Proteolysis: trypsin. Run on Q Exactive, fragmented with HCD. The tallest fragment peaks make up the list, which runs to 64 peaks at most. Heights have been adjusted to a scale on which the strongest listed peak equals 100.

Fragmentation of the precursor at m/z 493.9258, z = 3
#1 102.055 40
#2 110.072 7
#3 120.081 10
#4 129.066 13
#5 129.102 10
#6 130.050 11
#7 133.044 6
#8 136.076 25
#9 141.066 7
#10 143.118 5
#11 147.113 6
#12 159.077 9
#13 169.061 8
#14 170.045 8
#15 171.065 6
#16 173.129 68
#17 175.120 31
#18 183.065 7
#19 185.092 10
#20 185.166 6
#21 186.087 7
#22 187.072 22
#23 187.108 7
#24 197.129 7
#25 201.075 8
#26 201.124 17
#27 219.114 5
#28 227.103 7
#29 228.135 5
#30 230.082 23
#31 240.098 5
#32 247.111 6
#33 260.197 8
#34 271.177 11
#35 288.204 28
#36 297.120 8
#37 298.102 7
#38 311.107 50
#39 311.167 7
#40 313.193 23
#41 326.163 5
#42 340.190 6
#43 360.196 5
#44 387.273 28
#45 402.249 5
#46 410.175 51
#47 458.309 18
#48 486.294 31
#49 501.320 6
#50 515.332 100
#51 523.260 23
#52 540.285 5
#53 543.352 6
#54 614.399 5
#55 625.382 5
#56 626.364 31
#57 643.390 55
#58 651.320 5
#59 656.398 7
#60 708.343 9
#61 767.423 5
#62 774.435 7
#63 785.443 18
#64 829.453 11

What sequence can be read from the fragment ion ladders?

Precursor m/z 493.9258 at 3+ works out to 1478.756 Da neutral mass.

From the C-terminus, the y series, with water plus one proton (19.018) as its origin:
y1 175.120: +156.102 = R
y2 288.204: +113.084 = L/I
y3 387.273: +99.069 = V
y4 458.309: +71.036 = A
y5 515.332: +57.023 = G
y6 643.390: +128.058 = Q
y 829.453: +186.063 = a gap consistent with W, or A + D, or E + G
Beyond the last y ion, up to the whole peptide (MH+): 650.31 = a gap that this step does not resolve

b ions read from the N-terminal end; the starting point is a proton (1.007):
b2 311.107: +310.100 = a gap consistent with M(+15.99) + Y
b3 410.175: +99.068 = V
b4 523.260: +113.085 = L/I
b5 651.320: +128.060 = Q
b6 708.343: +57.023 = G

Between the cleavages of b 708.343 and y 643.390, by the precursor mass: 129.04 = E

Together the steps give (310.100 Da)VLQGEQGAVLR, with each open stretch written as its mass. Leu and Ile weigh the same, so both are written L.

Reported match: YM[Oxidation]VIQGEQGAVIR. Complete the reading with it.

310.100 Da is YM[Oxidation], whose residues add up to 310.099.
The whole peptide comes to 1478.755 Da, against 1478.756 measured.

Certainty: 0.99
Peak assignments: 515.332 [y5], 643.390 [y6], 410.175 [b3], 311.107 [b2], 102.055 [immonium E], 175.120 [y1], 626.364 [y6-NH3], 288.204 [y2], 387.273 [y3], 136.076 [immonium Y], 523.260 [b4], 187.072 [int GE], 458.309 [y4], 129.066 [int GA], 271.177 [y2-NH3], 829.453 [y8], 708.343 [b6], 159.077 [int GE-CO], 169.061 [int GE-H2O], 186.087 [int QG], 247.111 [b2-CH4SO], 228.135 [int GAV], 360.196 [int M[Oxidation]VI], 651.320 [b5]